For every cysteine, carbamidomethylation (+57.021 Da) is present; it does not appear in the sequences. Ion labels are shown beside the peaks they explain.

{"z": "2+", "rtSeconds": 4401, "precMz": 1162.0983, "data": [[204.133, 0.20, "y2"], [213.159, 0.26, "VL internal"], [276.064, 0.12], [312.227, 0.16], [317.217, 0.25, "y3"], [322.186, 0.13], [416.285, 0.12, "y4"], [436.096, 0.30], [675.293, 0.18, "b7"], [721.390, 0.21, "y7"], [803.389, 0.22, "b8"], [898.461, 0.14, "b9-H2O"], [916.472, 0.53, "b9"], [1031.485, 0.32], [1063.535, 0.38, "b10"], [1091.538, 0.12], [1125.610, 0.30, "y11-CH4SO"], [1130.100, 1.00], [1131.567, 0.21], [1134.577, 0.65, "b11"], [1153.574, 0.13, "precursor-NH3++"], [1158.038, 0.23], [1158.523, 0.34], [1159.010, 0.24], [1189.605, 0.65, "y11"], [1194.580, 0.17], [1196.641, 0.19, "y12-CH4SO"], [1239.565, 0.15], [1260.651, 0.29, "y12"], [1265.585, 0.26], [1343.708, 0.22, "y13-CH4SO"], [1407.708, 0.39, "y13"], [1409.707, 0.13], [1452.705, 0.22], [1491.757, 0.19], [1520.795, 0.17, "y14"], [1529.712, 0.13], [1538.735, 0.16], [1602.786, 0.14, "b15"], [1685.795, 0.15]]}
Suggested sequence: VSTSQGDKIFAPEEISAM[Oxidation]VLGK
Reliability: probable, 90%
PTMs: oxidation on M18
Elemental formula: C101H167N25O35S
Calculated monoisotopic mass: 2322.1777 Da
Share of listed intensity explained: 54%
Bond coverage: 9 of 21
Source protein: Delta-aminolevulinic acid dehydratase (100120866, A0A7M7G5S9)
Protein's organism: Nasonia vitripennis
Measured neutral mass: 2322.182 Da
Order taken from the database: V1-D7, P12-I15, S16-M18, G21-K22
Apparently also in the isolation window: CDCVATSTLYPVCGTDGVTYPHPSYIYCTK [z=3] - b2 276.064, b3 436.096, y8 1031.485, y10 1265.585, y14 1685.795

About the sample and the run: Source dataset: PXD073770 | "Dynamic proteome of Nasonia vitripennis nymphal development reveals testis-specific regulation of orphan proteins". The biological source of the sample is Nasonia vitripennis. Proteolytic enzyme: trypsin. The spectra were recorded on Q Exactive HF.